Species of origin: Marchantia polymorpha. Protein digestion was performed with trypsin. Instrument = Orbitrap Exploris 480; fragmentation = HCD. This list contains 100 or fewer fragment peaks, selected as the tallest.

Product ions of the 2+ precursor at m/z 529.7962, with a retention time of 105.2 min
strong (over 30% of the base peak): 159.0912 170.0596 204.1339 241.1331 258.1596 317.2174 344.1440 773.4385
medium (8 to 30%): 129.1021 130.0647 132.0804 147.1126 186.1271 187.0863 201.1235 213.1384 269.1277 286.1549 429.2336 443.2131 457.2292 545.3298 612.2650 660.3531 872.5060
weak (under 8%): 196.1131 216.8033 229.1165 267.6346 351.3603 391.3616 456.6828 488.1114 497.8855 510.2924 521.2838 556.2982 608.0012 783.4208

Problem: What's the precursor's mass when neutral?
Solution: In daltons, 1057.578, from (m/z − 1.00728) × 2.

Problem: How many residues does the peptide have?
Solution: Length: 9 residues.

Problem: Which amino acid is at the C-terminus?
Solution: The residue is lysine (K).

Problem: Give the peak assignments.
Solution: {"258.1596": "a_2+", "159.0912": "imm. W", "773.4385": "y_7+", "344.1440": "int IDD", "204.1339": "y_2+", "317.2174": "y_3+", "457.2292": "int IDDI", "660.3531": "y_6+", "872.5060": "y_8+", "129.1021": "y_1-H2O+", "286.1549": "b_2+", "545.3298": "y_5+", "443.2131": "int VIDD", "147.1126": "y_1+", "201.1235": "int ID-CO", "229.1165": "int ID", "521.2838": "precursor-NH3++"}

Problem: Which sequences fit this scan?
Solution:
  WVIDDIIGK: 0.99

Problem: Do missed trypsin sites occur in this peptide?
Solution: There are none.

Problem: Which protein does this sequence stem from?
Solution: Uncharacterized protein (AXG93_399s1250, A0A176WL04), residues 1679 to 1687.

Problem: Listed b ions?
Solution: b2.

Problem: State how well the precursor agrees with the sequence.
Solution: From the calculated m/z, 529.7977, an error of -2.8 ppm follows.